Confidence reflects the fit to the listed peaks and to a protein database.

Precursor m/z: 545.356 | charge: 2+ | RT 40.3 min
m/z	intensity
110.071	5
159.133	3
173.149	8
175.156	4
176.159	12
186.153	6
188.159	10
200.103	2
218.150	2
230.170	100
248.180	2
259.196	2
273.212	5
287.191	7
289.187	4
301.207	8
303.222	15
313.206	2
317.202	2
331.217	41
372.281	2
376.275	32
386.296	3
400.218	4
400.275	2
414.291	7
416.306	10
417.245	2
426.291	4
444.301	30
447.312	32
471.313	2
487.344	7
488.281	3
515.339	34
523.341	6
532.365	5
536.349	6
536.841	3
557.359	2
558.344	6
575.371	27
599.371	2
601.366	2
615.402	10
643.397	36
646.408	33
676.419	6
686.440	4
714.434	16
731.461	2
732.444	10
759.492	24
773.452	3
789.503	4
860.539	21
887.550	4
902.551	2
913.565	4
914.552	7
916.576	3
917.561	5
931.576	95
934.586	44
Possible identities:
1. (+229.16)-SVVGAAK(+229.16) | 70%
2. anything else | 30%
Assigned peaks: 200.103 int GAA; 230.170 whole tag; 317.202 b1; 376.275 y1; 447.312 y2; 487.344 a3; 515.339 b3; 536.349 parent-18^2; 536.841 parent-17^2; 557.359 y4-18; 558.344 y4-17; 575.371 y4; 615.402 a5; 643.397 b5; 686.440 a6; 714.434 b6

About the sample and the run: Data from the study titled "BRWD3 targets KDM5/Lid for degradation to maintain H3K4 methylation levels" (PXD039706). The specimen is from Drosophila melanogaster. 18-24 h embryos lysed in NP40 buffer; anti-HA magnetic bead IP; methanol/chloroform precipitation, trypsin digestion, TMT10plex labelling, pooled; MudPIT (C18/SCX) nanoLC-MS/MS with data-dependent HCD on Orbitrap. Conditions of this sample: material: embryos; time: 18-24 h after egg laying; extract: anti-HA immunoprecipitation; mixed conditions: BRWD3-HA IP and Oregon-R control IP, 3 replicates each. The proteins had been digested by trypsin. Fragmentation: HCD; instrument: Orbitrap Fusion.